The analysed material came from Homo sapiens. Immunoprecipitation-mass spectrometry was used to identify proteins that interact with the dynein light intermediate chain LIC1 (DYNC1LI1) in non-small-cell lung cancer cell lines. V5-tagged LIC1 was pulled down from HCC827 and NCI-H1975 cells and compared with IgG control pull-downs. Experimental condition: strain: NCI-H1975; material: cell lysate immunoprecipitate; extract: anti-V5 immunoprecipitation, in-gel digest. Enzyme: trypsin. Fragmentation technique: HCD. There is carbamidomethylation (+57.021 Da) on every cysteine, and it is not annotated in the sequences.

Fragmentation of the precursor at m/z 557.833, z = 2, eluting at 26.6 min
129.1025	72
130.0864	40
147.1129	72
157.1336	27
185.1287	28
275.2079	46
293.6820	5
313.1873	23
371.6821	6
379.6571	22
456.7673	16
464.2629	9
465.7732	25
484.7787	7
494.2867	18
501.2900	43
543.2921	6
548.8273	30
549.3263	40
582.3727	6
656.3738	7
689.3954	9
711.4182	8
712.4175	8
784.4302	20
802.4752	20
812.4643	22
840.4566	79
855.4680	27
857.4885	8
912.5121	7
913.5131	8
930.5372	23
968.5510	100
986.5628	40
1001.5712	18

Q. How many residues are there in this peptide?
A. Residue count: 9.

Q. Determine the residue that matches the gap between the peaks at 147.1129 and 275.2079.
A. The observed gap, 128.0950, agrees with the residue mass of lysine (K), 128.0950.

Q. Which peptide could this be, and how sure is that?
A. LAQIREEKK - firm, 99%

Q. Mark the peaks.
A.
y1-18: 129.10
y1-17: 130.09
y1: 147.11
a2: 157.13
b2: 185.13
y2: 275.21
b3: 313.19
y7-18^2+: 456.77
y7^2+: 465.77
b8^2+: 484.78
y8^2+: 501.29
internal-REEK: 543.29
prec-18^2+: 548.83
prec-18^2+ 13C: 549.33
b5: 582.37
y5: 689.40
b6: 711.42
y6: 802.48
a7: 812.46
b7: 840.46
y7-17: 913.51
y7: 930.54
b8: 968.55
y8: 1001.57